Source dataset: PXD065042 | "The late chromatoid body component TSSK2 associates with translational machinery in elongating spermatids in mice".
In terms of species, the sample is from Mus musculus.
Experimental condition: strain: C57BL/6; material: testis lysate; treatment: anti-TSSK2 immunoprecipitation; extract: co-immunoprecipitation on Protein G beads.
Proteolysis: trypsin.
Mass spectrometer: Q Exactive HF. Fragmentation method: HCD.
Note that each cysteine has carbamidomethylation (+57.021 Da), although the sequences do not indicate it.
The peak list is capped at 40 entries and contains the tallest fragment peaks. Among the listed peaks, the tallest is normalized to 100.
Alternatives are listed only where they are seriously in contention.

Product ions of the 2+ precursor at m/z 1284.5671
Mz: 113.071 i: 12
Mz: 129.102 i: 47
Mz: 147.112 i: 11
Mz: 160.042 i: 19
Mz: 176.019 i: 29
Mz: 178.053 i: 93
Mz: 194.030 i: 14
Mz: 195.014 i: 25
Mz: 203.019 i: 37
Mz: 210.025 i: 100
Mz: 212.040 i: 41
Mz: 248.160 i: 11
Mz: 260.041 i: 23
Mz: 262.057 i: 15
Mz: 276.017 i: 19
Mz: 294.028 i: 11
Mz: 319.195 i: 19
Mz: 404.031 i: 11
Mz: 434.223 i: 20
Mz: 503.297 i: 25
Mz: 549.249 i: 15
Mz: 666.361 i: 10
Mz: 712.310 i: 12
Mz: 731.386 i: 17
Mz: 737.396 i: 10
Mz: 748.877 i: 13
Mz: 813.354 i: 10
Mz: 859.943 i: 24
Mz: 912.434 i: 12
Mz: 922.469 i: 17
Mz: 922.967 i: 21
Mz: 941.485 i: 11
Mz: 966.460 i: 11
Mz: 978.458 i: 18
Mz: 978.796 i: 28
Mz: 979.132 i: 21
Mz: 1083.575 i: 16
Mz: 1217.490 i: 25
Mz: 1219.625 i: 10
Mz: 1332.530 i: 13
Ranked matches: {"VFKQYANDNGVDGEW[+31.9898]TYDDATK": "fairly high"}
Mods: dioxidation on W15; Cleavages seen: 13 of 21; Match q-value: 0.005; Species: Streptococcus sp.; Neutral mass: 2567.120 Da; Stretches of unproven order: V1-Q4, N7-D8, N9-V11, G13-W15
Assigned peaks: 129.102 = y1-H2O, 147.112 = y1, 248.160 = y2, 319.195 = y3, 434.223 = y4, 503.297 = b4, 549.249 = y5, 666.361 = b5, 712.310 = y6, 737.396 = b6, 813.354 = y7, 966.460 = b8, 1217.490 = y10, 1332.530 = y11